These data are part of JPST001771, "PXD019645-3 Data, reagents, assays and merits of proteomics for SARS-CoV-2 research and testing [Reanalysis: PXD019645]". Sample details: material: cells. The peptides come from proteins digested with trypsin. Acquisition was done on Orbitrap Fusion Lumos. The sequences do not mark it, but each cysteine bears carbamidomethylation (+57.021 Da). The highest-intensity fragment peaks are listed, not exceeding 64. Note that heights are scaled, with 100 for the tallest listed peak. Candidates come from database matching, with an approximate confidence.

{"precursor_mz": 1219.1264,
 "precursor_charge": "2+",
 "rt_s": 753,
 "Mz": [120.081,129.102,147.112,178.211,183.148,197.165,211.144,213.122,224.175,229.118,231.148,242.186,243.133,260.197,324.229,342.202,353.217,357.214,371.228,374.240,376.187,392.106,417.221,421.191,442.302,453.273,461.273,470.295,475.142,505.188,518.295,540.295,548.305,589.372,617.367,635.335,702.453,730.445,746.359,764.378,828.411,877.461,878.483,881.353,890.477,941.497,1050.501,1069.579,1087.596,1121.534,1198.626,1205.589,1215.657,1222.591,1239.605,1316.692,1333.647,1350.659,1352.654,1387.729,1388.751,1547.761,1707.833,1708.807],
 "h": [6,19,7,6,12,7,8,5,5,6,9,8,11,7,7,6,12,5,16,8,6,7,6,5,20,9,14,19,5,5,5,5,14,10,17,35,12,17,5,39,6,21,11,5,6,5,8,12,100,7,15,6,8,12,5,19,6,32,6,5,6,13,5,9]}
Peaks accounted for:
120.08 → immonium F
129.10 → y1-H2O
147.11 → y1
183.15 → internal PI-CO
211.14 → internal PI
224.18 → b2-H2O
229.12 → internal EV
242.19 → b2
243.13 → internal LE
260.20 → y2
324.23 → internal PII
342.20 → internal LEV
353.22 → b3-H2O
357.21 → y3-NH3
371.23 → b3
374.24 → y3
376.19 → internal EVF
392.11 → internal CCA
421.19 → internal FLC
442.30 → a4
453.27 → b4-NH3
461.27 → y4
470.30 → b4
505.19 → internal LCCA
548.31 → y5
589.37 → a5
617.37 → b5
635.34 → y6
702.45 → a6
730.45 → b6
746.36 → y7-H2O
764.38 → y7
877.46 → y8
890.48 → b7
1050.50 → b8
1069.58 → y10-H2O
1087.60 → y10
1121.53 → b9
1198.63 → y11-NH3
1215.66 → y11
1222.59 → b10
1316.69 → y12
1350.66 → b11
1387.73 → y13
1547.76 → y14
Sequences that fit: {"KLEVFLCCATQPIIESSSNIK": "confident, 99%"}
Modifications: only the fixed ones
Calculated monoisotopic mass: 2436.2393 Da
Explained intensity: 84%
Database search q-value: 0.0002
Precursor neutral mass: 2436.238 Da
Order not shown by the fragments: K1-L2, P12-I13